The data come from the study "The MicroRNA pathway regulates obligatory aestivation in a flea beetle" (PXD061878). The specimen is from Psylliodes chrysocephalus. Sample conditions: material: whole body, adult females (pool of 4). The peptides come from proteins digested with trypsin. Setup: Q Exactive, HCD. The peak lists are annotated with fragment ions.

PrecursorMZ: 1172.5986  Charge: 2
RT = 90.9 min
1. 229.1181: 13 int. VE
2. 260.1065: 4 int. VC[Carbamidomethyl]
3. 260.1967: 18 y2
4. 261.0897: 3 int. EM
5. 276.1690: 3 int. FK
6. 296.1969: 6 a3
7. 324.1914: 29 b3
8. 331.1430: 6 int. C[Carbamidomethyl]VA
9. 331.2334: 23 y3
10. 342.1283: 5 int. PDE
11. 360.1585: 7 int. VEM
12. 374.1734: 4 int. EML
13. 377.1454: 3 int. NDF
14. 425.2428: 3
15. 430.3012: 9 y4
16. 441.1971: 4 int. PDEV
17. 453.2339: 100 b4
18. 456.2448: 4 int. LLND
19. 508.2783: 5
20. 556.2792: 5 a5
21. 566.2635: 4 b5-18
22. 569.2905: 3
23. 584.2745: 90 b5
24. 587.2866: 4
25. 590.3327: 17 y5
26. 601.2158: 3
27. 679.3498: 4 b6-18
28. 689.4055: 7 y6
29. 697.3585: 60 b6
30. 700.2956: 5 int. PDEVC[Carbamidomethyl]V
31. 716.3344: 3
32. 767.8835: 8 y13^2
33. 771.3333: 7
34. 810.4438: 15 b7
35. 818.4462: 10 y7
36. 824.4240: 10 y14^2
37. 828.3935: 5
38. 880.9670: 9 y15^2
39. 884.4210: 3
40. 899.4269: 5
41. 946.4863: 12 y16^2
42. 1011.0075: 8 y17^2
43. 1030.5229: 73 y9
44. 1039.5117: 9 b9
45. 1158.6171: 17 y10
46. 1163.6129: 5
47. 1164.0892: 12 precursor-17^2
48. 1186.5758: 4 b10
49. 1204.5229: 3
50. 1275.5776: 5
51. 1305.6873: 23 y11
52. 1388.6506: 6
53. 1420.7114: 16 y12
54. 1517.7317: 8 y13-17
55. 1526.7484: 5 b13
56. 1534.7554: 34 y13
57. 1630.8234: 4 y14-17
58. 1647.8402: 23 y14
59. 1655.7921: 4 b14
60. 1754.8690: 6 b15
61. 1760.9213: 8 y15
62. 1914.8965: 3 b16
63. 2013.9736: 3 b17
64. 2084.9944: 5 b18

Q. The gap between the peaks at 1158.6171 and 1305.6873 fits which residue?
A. The gap is 147.0702, which matches phenylalanine (F), residue mass 147.0684.

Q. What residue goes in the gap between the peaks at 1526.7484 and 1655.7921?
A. Here the gap is 129.0437, a match for glutamate (E) with its residue mass of 129.0426.

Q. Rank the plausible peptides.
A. [Gln->pyro-Glu]-QLVEMLLNDFKPDEVC[Carbamidomethyl]VALK
How sure: almost certain

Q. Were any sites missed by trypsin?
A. None.

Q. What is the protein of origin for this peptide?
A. Pulmonary surfactant-associated protein B (PSYICH_LOCUS5570, A0A9P0CT77), residues 582 to 601.

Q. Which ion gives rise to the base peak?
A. Peak m/z 453.2339 -> b4: the first 4 residues (QLVE), charge 1+.

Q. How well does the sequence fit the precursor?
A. We calculate m/z 1172.6000, so the error is -1.2 ppm.